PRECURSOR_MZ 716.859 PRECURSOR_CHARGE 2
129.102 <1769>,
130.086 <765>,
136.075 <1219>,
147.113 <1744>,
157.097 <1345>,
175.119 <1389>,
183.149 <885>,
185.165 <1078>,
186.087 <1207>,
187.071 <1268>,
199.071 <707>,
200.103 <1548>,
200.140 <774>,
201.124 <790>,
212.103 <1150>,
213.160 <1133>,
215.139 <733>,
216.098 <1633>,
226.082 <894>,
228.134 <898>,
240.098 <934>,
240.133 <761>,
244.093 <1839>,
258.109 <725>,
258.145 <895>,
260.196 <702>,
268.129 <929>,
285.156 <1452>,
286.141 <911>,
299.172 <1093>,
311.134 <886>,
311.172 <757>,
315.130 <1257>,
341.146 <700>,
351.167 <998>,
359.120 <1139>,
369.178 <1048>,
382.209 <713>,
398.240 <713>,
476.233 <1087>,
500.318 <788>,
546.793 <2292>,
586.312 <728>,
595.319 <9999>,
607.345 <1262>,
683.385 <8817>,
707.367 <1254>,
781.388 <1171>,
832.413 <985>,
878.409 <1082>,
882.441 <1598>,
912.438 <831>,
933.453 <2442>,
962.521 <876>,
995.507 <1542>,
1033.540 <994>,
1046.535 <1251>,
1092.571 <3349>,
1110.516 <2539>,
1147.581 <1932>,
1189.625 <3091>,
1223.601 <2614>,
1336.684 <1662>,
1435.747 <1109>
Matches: {"NEPPLTC(pam)PYSLK": "90%"}
Mods: propionamide on C7
Explained intensity: 38%
Bonds covered: 8 of 11
From protein: Translocation protein SEC63 homolog (SEC63, Q9UGP8)
Taxon: Homo sapiens
Measured neutral mass: 1431.703 Da
Stretches of unproven order: N1-E2, P8-S10
Peaks accounted for: 129.102 (y1-H2O); 130.086 (y1-NH3); 136.075 (immonium Y); 147.113 (y1); 216.098 (a2); 226.082 (b2-H2O); 244.093 (b2); 260.196 (y2); 341.146 (b3); 546.793 (y9 2+); 586.312 (y10-H2O 2+); 595.319 (y10 2+); 607.345 (y5); 781.388 (y6); 882.441 (y7); 995.507 (y8); 1092.571 (y9); 1189.625 (y10)

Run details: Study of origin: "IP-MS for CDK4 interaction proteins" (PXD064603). The sample material stems from Homo sapiens. Experimental condition: strain: HEK-293T; material: cells; genotype: Flag-CDK4 overexpression; treatment: anti-Flag immunoprecipitation; time: 48 h after transfection; extract: Flag M2-agarose pull-down, SDS-PAGE. The protease here was trypsin. Instrument and fragmentation method: Orbitrap Fusion Lumos, HCD.